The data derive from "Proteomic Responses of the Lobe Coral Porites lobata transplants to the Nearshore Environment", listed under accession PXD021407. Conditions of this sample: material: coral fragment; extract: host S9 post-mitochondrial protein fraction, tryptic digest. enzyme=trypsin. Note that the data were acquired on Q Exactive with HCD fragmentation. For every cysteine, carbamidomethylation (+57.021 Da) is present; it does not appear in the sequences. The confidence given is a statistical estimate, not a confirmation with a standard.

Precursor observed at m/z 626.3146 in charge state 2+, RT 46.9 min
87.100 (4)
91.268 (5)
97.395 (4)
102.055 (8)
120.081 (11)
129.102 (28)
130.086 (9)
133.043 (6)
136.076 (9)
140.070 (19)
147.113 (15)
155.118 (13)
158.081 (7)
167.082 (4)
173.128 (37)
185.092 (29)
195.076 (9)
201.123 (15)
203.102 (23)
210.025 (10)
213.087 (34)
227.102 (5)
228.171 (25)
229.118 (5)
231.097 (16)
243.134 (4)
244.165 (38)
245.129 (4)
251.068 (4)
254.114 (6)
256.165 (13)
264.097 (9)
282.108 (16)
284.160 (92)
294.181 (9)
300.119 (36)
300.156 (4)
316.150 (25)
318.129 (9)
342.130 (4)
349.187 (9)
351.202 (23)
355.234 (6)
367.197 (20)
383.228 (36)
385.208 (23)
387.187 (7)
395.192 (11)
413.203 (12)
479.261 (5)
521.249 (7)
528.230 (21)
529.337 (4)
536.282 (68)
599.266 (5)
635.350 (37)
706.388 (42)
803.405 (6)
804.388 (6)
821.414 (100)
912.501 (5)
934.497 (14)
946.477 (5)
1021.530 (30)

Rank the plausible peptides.
1) ETSIDAVGQGFK	99%

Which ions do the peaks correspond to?
y_8 821.41 | y_5 536.28 | y_7 706.39 | internal-SI-CO 173.13 | y_6 635.35 | b_3-H2O 300.12 | b_2-H2O 213.09 | y_10 1021.53 | y_1-H2O 129.10 | internal-SID 316.15 | a_2 203.10 | y_3 351.20 | b_5-H2O 528.23 | b_2 231.10 | y_1 147.11 | internal-SI 201.12 | y_9 934.50 | b_4-H2O 413.20 | imm(F) 120.08 | y_1-NH3 130.09 | b_3 318.13 | y_2 294.18 | a_1 102.06 | internal-SIDA 387.19 | y_8-H2O 803.41 | y_8-NH3 804.39 | internal-ID 229.12 | y_4 479.26 | b_6-H2O 599.27 | internal-IDA 300.16

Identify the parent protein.
nicotinamidase (PLOB_00032858, A0ABN8NYP7), residues 287 to 298.